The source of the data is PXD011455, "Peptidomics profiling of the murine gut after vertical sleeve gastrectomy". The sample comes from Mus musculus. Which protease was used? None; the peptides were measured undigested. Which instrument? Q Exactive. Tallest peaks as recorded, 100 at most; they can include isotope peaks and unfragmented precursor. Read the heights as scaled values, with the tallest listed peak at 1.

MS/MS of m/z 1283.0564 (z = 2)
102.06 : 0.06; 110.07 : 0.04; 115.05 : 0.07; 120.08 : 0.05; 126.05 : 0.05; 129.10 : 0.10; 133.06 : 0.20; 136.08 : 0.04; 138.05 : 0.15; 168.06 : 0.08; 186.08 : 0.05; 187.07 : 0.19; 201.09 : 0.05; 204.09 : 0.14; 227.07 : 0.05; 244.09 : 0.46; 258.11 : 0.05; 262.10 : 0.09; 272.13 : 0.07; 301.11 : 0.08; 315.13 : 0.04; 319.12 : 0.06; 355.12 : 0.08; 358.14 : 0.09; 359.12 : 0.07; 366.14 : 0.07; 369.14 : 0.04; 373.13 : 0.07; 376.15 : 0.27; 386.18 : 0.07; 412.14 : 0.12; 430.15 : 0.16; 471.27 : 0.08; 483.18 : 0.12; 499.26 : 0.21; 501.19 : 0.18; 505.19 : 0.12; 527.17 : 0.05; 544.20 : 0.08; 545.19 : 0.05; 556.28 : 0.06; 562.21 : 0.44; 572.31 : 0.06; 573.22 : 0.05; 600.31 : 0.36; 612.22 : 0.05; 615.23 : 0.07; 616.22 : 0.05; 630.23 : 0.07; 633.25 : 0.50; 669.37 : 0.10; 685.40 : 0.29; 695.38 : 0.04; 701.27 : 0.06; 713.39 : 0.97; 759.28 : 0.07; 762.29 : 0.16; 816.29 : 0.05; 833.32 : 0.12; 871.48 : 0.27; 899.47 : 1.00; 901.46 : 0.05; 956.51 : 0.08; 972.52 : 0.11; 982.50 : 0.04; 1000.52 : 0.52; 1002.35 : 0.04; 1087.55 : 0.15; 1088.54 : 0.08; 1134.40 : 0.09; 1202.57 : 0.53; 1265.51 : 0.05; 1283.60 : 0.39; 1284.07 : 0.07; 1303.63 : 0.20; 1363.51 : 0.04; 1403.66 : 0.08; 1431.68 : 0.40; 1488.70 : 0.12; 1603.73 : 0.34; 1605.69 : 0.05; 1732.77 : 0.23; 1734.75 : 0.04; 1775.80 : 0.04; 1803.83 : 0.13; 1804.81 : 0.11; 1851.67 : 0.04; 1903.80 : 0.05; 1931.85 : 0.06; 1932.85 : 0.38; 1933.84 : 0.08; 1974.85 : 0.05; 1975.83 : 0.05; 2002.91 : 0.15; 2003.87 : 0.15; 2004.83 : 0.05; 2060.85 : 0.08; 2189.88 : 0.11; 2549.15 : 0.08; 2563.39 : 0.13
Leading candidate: RDNLTLWTSDTQGDEAEAGEGGEN, 99%
Modifications: none; Theoretical neutral mass: 2564.0899 Da; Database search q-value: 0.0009; Precursor neutral mass: 2564.098 Da; Order not shown by the fragments: R1-D2
Identified fragments: y(1) 133.06, y(2) 262.10, y(3) 319.12, y(4) 376.15, y(5) 505.19, y(6) 562.21, y(7) 633.25, y(8) 762.29, y(9) 833.32, y(12) 1134.40, y(14) 1363.51, b(2) 272.13, b(3) 386.18, b(4) 499.26, b(5) 600.31, b(6) 713.39, b(7) 899.47, b(8) 1000.52, b(9) 1087.55, b(10) 1202.57, b(11) 1303.63, b(12) 1431.68, b(13) 1488.70, b(14) 1603.73, b(15) 1732.77, b(17) 1932.85, b(18) 2003.87, y(1)-18 115.05, y(2)-18 244.09, y(3)-18 301.11, y(4)-18 358.14, y(4)-17 359.12, y(6)-18 544.20, y(7)-18 615.23, y(7)-17 616.22, y(9)-17 816.29, b(6)-18 695.38, b(8)-18 982.50, a(4) 471.27, a(5) 572.31, a(6) 685.40, a(7) 871.48, a(8) 972.52, internal GE 187.07, internal EA 201.09, internal EAG 258.11, internal AGEG 315.13, internal GDEA 373.13, internal QGDE 430.15, imm E 102.06, b(17) iso1 1933.84